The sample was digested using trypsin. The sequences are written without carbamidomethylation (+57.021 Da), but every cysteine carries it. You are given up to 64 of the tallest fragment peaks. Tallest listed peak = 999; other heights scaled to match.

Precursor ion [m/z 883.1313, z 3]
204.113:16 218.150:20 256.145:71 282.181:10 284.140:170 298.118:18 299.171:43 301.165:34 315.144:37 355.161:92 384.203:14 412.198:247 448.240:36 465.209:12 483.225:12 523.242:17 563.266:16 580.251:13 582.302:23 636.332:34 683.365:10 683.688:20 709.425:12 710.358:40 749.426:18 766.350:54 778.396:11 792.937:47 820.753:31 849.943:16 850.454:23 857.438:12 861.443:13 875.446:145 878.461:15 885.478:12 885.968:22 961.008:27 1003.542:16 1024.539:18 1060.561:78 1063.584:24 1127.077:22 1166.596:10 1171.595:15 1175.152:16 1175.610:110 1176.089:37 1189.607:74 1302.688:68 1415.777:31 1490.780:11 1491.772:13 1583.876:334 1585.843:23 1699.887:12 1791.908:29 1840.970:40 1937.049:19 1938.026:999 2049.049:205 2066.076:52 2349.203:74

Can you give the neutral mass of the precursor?
Neutral mass = 3 × (m/z − 1.00728) = 2646.372 Da.

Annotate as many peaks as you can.
- y2+, 218.150
- y4+, 448.240
- y5+, 563.266
- y7+, 778.396
- y8+, 875.446
- y9+, 1003.542
- y10+, 1060.561
- y11+, 1189.607
- y12+, 1302.688
- y13+, 1415.777
- y15+, 1583.876
- y16++, 849.943
- y18+, 1840.970
- y19+, 1938.026
- y20+, 2066.076
- y22+, 2349.203
- b3+, 299.171
- b5+, 582.302
- b6+, 710.358
- b8+, 878.461
- y8-H2O+, 857.438
- y11-H2O+, 1171.595
- y19-NH3++, 961.008
- y20-NH3+, 2049.049
- y20-H2O++, 1024.539
- y22-NH3++, 1166.596
- a8+, 850.454
- internal PW-CO, 256.145
- internal PAL, 282.181
- internal PW, 284.140
- internal WQ, 315.144
- internal PAAD, 355.161
- internal QPW, 412.198

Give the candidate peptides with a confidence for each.
GLQPWQPAADPALIEGKPSKDTEAK, probability 0.99

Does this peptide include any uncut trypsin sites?
1, located after K20.

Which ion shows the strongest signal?
m/z 1938.026 is labelled y19+, which refers to the last 19 residues (PAADPALIEGKPSKDTEAK), charge 1+.